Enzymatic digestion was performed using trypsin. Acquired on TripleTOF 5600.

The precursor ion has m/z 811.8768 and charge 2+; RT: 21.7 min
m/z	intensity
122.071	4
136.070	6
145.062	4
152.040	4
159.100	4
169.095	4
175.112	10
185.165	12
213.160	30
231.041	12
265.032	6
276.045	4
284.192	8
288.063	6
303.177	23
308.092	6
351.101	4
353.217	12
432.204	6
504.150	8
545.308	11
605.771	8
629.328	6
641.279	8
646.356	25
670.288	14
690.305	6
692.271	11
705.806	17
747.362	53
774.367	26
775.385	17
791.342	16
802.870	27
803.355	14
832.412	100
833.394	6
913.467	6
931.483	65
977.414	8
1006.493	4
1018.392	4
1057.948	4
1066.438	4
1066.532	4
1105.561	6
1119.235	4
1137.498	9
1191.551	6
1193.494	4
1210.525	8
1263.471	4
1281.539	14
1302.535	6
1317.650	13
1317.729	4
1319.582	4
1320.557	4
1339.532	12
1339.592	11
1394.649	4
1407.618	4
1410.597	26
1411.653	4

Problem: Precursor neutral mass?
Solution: That works out to 1621.739 Da: (m/z − 1.00728) × 2.

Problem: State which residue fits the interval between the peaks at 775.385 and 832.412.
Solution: The gap amounts to 57.027; the matching residue is glycine (G) at residue mass 57.021.

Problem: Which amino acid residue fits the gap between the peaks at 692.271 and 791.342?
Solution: Spacing 99.071 -> valine (V), residue mass 99.068.

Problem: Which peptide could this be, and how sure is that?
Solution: VIAC[Glutathione]VGETLEQR [high, 90%]

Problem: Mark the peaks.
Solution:
mz,ion
185.165,a2+
213.160,b2+
284.192,b3+
303.177,y2+
545.308,y4+
629.328,y5-NH3+
646.356,y5+
670.288,y9++
692.271,b4+
705.806,y10++
775.385,y6+
791.342,b5+
802.870,parent-H2O++
803.355,parent-NH3++
832.412,y7+
913.467,y8-H2O+
931.483,y8+
977.414,b7+
1191.551,b9+
1320.557,b10+
1410.597,y10+